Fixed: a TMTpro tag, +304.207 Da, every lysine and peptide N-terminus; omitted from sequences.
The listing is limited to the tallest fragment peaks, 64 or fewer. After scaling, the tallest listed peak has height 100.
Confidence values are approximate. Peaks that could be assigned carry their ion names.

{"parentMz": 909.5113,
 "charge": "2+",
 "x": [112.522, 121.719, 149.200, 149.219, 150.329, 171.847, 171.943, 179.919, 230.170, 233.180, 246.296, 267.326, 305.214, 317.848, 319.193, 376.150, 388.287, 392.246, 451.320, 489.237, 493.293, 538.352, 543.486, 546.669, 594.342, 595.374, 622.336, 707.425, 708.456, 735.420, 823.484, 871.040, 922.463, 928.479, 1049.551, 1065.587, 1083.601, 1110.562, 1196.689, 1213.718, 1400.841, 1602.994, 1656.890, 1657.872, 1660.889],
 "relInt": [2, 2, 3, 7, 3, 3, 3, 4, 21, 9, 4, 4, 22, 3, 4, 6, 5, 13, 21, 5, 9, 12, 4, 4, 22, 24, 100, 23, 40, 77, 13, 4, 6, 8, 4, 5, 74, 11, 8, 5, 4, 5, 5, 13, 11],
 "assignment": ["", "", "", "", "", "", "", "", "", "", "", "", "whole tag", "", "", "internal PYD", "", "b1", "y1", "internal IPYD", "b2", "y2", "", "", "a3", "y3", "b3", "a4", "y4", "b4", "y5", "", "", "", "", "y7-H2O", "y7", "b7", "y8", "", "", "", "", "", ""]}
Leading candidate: STEIPYDLGSK (0.99)
Chemical formula: C69[13C]14H134N14[15N]4O26
Mass error: +0.7 ppm
Backbone bonds with an ion: 9 of 10
Protein: Myomesin-3 (Myom3, A2ABU4)
Measured neutral mass: 1817.008 Da

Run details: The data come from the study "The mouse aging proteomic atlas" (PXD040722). The biological source of the sample is Mus musculus. Experimental condition: strain: C57BL/6J; genotype: wild type; mixed in run: ages 6, 15, 24 and 30 months. Enzyme: trypsin. The instrument was Orbitrap Fusion Lumos.